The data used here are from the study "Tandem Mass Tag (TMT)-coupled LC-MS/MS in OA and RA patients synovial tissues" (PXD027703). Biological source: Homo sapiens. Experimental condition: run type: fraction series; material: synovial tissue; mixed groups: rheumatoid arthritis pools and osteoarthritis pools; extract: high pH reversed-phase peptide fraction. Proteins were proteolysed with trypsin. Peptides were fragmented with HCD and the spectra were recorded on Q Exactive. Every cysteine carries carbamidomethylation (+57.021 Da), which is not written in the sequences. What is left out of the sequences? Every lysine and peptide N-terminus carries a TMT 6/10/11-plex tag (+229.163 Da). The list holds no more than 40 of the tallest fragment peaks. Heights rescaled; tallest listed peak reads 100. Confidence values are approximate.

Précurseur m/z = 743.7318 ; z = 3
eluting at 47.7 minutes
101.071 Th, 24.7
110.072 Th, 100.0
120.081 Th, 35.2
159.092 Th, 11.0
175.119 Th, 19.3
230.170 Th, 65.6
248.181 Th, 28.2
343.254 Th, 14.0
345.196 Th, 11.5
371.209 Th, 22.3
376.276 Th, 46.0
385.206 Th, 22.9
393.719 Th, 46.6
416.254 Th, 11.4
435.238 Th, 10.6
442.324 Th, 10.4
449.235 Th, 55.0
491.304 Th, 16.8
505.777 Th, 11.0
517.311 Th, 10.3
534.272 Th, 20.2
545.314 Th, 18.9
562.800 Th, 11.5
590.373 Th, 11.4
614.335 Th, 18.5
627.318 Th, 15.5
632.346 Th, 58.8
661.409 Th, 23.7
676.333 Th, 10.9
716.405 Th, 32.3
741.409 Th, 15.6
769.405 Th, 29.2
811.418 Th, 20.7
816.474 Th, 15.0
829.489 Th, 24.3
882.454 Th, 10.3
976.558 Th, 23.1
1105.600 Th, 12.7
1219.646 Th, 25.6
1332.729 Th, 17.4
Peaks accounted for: 175.119 y1 | 517.311 y4 | 716.405 y6 | 829.489 y7 | 976.558 y8 | 1105.600 y9 | 1219.646 y10 | 1332.729 y11 | 345.196 b1 | 545.314 b3 | 632.346 b4 | 769.405 b5 | 385.206 b5++ | 449.235 b6++ | 505.777 b7++ | 562.800 b8++ | 627.318 b9++ | 614.335 b4-H2O | 741.409 a5 | 101.071 immonium Q | 110.072 immonium H | 120.081 immonium F | 230.170 tag ion
Plausible peptides:
- DLSSHQLNEFLAQTLQR 99%
PTMs: only the fixed ones; Chemical formula: C94[13C]4H158N27[15N]O31; Precursor mass error: -0.7 ppm; Intensity explained: 67%; Backbone bonds with an ion: 12 of 16; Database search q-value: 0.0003; Precursor neutral mass: 2228.174 Da